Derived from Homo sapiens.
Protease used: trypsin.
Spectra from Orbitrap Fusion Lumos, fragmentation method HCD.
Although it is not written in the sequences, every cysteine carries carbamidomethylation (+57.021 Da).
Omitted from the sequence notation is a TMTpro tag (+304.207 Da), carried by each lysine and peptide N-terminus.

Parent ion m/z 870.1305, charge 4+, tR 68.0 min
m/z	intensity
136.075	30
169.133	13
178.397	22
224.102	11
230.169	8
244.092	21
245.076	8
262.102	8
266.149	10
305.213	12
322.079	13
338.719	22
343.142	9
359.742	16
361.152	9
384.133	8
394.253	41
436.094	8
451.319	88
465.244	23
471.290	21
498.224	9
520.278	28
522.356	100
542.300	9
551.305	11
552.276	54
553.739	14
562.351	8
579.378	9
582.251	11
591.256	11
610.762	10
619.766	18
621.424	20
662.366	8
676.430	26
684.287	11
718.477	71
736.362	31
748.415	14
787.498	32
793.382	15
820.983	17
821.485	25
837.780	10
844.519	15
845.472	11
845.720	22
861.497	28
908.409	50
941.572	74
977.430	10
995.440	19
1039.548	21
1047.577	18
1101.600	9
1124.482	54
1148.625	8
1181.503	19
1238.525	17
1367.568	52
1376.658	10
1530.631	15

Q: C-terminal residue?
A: Lysine, written K.

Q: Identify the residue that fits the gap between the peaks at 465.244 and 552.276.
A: The gap equals 87.032 and corresponds to serine (S), which has a residue mass of 87.032.

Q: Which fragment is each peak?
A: imm. Y at 136.075, internal EGG at 244.092, whole tag at 305.213, internal PGS[Phospho] at 322.079, internal CSI-H2O at 343.142, y4 2+ at 359.742, internal CSI at 361.152, y5-H3PO4 2+ at 394.253, internal DCC at 436.094, y1 at 451.319, b1 at 465.244, y7-H3PO4 2+ at 471.290, y7 2+ at 520.278, y2 at 522.356, y8-H3PO4 2+ at 551.305, b2 at 552.276, y3 at 621.424, y4 at 718.477, b4 at 736.362, y5-H3PO4 at 787.498, b5 at 793.382, y6-H3PO4 at 844.519, b6 at 908.409, y7-H3PO4 at 941.572, b7-H2O at 977.430, b7 at 995.440, y7 at 1039.548, y8-H3PO4 at 1101.600, b8 at 1124.482, b9 at 1181.503, b10 at 1238.525, b11 at 1367.568, y10-H3PO4 at 1376.658, b12 at 1530.631

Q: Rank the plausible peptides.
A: CSPSGDSEGGEYCSILDCCPGS[Phospho]PVAK (confidence 99%)